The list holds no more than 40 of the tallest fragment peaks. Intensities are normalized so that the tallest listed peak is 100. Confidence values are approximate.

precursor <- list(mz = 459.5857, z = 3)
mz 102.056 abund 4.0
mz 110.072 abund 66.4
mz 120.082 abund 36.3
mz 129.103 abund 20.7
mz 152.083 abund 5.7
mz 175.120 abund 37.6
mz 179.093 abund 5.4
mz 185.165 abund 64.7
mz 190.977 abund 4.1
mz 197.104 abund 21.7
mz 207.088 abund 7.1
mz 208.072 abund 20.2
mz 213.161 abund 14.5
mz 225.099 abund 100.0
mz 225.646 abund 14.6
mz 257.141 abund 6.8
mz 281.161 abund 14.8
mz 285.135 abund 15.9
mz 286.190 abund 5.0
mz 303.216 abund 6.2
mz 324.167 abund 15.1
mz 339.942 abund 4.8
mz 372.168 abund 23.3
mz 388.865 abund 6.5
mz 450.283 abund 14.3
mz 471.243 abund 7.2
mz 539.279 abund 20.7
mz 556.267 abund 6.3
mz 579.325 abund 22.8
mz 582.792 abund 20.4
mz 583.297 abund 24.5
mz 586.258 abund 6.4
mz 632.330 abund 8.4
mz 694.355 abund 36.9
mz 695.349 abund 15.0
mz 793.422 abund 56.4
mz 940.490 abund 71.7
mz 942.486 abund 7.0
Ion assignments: 225.099 int(SH), 940.490 y7, 110.072 immonium H, 185.165 a2, 793.422 y6, 175.120 y1, 694.355 y5, 120.082 immonium F, 583.297 y9²⁺+i, 372.168 int(SHF), 579.325 y4, 197.104 int(SH-CO), 539.279 y8²⁺, 582.792 y9²⁺, 285.135 int(HF), 324.167 int(VSH), 281.161 y4-H2O²⁺, 225.646 y3²⁺, 213.161 b2, 450.283 y3, 632.330 y10²⁺, 207.088 int(SH-H2O), 257.141 int(HF-CO), 388.865 y9³⁺, 303.216 y2, 286.190 y2-NH3, 102.056 immonium E
First choice: LVSHFVDEFKR - 0.99
Precursor mass error: +7.6 ppm; Explained intensity: 88%; Cleavages seen: 10 of 10; Protein's organism: Dictyostelium discoideum; Observed mass: 1375.735 Da

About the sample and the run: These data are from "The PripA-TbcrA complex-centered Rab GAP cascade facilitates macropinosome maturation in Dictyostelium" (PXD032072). organism=Dictyostelium discoideum. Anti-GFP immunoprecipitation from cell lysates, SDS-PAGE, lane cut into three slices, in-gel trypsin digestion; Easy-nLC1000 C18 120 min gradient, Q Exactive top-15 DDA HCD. The sample was digested using trypsin. Fragmentation was carried out by HCD, with Q Exactive as the instrument.